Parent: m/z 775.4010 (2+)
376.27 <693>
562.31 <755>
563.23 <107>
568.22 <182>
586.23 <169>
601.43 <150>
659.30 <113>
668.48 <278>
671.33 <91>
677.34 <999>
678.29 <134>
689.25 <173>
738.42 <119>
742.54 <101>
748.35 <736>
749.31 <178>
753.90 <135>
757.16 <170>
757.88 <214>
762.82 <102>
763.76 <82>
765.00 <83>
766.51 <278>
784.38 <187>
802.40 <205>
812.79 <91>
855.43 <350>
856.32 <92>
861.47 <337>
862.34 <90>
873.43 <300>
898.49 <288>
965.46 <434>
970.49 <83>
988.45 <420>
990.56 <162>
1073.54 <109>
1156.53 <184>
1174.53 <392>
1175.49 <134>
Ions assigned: 376.27 -> y1 +K(+229.16), 562.31 -> y2 +W, 677.34 -> y3 +D, 748.35 -> y4 +A, 861.47 -> y5 +L, 990.56 -> y6 +E, 668.48 -> y9^2 +TDE, 689.25 -> b6, 802.40 -> b7 +L, 873.43 -> b8 +A, 988.45 -> b9 +D, 1174.53 -> b10 +W, 671.33 -> b6-H2O, 784.38 -> b7-H2O, 855.43 -> b8-H2O, 970.49 -> b9-H2O, 1156.53 -> b10-H2O, 659.30 -> y3-H2O or y9-H2O^2, 766.51 -> precursor-H2O^2, 563.23 -> y2+i, 678.29 -> y3+i, 749.31 -> y4+i, 856.32 -> b8-H2O+i, 862.34 -> y5+i, 1175.49 -> b10+i
Peptide candidates:
1. TLTDEELADWK(+229.16) (prob. 99%)
Mods: a TMT 6/10/11-plex tag on K11 | Chemical formula: C66[13C]4H109N14[15N]O24 | Calculated mass: 1548.7874 Da | Error: +0.0 ppm | Share of listed intensity explained: 75% | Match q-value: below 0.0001 | Taxon: Homo sapiens | Order not shown by the fragments: T1-L2, T3-E5

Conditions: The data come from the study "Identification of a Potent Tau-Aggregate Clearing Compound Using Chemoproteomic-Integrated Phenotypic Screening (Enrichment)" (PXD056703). Sampled organism(s): Homo sapiens. Sample details: strain: SH-SY5Y; material: cell lysate; extract: streptavidin enrichment of probe-labelled proteins. Digest: trypsin. Fragment spectra were generated by CID and measured on Orbitrap Fusion Lumos. Fragment masses are of low resolution, good to about 0.5 m/z.